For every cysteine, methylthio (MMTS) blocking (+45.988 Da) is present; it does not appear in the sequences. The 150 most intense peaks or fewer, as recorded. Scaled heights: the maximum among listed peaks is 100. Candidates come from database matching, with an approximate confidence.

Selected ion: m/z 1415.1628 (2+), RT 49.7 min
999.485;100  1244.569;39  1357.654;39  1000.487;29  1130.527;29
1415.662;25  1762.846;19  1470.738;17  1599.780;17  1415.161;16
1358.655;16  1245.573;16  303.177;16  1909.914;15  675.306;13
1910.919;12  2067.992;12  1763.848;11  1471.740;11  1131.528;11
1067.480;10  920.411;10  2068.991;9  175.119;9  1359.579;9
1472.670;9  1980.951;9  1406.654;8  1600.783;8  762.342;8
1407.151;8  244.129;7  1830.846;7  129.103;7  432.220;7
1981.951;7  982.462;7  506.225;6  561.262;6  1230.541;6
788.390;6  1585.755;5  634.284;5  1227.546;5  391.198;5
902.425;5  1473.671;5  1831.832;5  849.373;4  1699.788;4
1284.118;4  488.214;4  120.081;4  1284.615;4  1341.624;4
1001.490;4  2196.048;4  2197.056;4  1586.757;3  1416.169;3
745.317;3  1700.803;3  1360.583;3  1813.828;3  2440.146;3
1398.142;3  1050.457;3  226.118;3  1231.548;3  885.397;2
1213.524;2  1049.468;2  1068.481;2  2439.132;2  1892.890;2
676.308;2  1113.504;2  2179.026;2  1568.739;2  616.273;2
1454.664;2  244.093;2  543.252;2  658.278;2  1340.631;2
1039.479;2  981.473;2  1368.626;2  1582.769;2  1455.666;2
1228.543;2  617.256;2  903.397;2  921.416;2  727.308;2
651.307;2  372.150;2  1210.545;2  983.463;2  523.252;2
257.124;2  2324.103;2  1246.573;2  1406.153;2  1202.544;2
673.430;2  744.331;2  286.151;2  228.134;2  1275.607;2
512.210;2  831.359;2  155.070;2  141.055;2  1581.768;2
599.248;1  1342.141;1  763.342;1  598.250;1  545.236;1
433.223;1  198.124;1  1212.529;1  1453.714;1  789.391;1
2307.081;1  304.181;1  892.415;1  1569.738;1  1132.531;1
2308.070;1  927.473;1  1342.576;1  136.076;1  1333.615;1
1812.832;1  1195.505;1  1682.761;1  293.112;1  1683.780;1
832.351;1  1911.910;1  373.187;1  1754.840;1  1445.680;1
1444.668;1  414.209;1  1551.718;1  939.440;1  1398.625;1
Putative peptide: FN(deam)KDQQSAFYEILNMPNLNEEQR [almost certain, 99%]
Modifications: deamidation on N2
Precursor error: +1.2 ppm
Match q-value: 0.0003
From protein: Immunoglobulin G-binding protein A (spa, P38507)
Protein positions: 100-122
Taxon: Staphylococcus aureus
Ion assignments: y1 +R 175.119, y2 +Q 303.177, y3 +E 432.220, y4 +E 561.262, y5 +N 675.306, y6 +L 788.390, y7 +N 902.425, y8 +P 999.485, y9 +M 1130.527, y10 +N 1244.569, y11 +L 1357.654, y12 +I 1470.738, y13 +E 1599.780, y14 +Y 1762.846, y15 +F 1909.914, y16 +A 1980.951, y17 +S 2067.992, y18 +Q 2196.048, y19 +Q 2324.103, y20 +D 2439.132, y21++ +K 1284.118, y22++ +N(deam) 1341.624, b3 +FN(deam)K 391.198, b4 +D 506.225, b5 +Q 634.284, b6 +Q 762.342, b7 +S 849.373, b8 +A 920.411, b9 +F 1067.480, b10 +Y 1230.541, b11 +E 1359.579, b12 +I 1472.670, b13 +L 1585.755, b14 +N 1699.788, b15 +M 1830.846, y2-NH3 286.151, y3-H2O 414.209, y4-H2O 543.252, y5-NH3 658.278, y8-H2O 981.473, y8-NH3 982.462, y9-NH3 1113.504, y10-NH3 1227.546, y11-NH3 1340.631, y12-NH3 1453.714, y13-H2O 1581.768, y15-NH3 1892.890, y18-NH3 2179.026, y19-NH3 2307.081, y21-NH3++ 1275.607, b3-H2O 373.187, b4-H2O 488.214, b5-H2O 616.273, b5-NH3 617.256, b6-H2O 744.331, b6-NH3 745.317, b7-H2O 831.359, b7-NH3 832.351, b9-H2O 1049.468, b9-NH3 1050.457, b10-H2O 1212.529, b10-NH3 1213.524, b12-H2O 1454.664, b13-NH3 1568.739, b14-NH3 1682.761, b15-H2O 1812.832, a8 892.415, a9 1039.479, a10 1202.544, a12 1444.668, parent-H2O++ 1406.153, parent-NH3++ 1406.654, parent++ 1415.161, internal LN 228.134, internal DQ 244.093, internal N(deam)K 244.129, internal QQ 257.124, internal YE 293.112, internal DQQ 372.150, imm(F) 120.081, imm(Y) 136.076, y2 13C 304.181, y3 13C 433.223, y5 13C 676.308, b6 13C 763.342, y6 13C 789.391, b8 13C 921.416, y8-NH3 13C 983.463, y8 13C 1000.487, y8 13C2 1001.490, b9 13C 1068.481, y9 13C 1131.528, y9 13C2 1132.531, y10-NH3 13C 1228.543, b10 13C 1231.548, y10 13C 1245.573, y10 13C2 1246.573, y21++ 13C 1284.615, y11 13C 1358.655, b11 13C 1360.583, parent-NH3++ 13C 1407.151, parent++ 13C 1415.662, parent++ 13C2 1416.169, a12 13C 1445.680, b12-H2O 13C 1455.666, y12 13C 1471.740, b12 13C 1473.671, b13-NH3 13C 1569.738, y13-H2O 13C 1582.769, b13 13C 1586.757, y13 13C 1600.783, b14 13C 1700.803, y14 13C 1763.848, y15 13C 1910.919, y15 13C2 1911.910, y16 13C 1981.951, y17 13C 2068.991, y18 13C 2197.056, y19-NH3 13C 2308.070, y20 13C 2440.146

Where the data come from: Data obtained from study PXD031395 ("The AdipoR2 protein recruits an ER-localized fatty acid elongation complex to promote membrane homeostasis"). Species listed for the study: Caenorhabditis elegans and Homo sapiens. Recorded for this sample: strain: HEK293; material: cells; extract: anti-HA immunoprecipitate; method: Q Exactive HF, HCD. Protein digestion was performed with trypsin. Fragmentation used: HCD.